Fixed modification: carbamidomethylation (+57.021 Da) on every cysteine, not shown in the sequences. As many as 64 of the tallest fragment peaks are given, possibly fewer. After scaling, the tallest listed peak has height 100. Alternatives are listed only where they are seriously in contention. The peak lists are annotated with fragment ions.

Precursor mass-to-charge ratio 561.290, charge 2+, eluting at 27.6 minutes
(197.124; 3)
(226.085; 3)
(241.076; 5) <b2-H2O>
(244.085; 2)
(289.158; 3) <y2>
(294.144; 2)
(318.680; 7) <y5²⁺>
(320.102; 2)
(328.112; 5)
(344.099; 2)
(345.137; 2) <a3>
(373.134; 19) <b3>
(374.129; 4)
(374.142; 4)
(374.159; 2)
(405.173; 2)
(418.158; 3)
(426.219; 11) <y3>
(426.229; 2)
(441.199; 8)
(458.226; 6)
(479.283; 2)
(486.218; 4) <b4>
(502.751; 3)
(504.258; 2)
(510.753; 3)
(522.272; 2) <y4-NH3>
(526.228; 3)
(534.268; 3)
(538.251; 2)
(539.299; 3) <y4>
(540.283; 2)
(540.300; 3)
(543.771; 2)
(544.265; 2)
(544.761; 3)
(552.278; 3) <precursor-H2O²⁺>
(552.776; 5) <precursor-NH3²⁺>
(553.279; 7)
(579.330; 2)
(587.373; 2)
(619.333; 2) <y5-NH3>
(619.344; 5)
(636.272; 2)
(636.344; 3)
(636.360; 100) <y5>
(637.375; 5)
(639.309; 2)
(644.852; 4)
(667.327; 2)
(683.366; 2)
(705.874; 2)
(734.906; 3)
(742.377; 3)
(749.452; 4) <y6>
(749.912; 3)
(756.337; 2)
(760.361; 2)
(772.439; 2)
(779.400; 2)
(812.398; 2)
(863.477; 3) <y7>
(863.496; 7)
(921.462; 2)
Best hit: (ac)-SENIPLHNR, probability 99%
Calculated monoisotopic mass: 1120.5625 Da
Bond coverage: 6 of 8
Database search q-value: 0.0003
Taxon: Candidatus Lokiarchaeum
Residues the ladder does not order: S1-E2, N8-R9

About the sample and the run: Organism(s): Candidatus Lokiarchaeum ossiferum. Sample conditions: material: formaldehyde-crosslinked cell lysate; treatment: anti-Lokiactin antibody pull-down; extract: immunoprecipitation, on-bead digest. Digestion enzyme: trypsin. The measurements were made on timsTOF HT.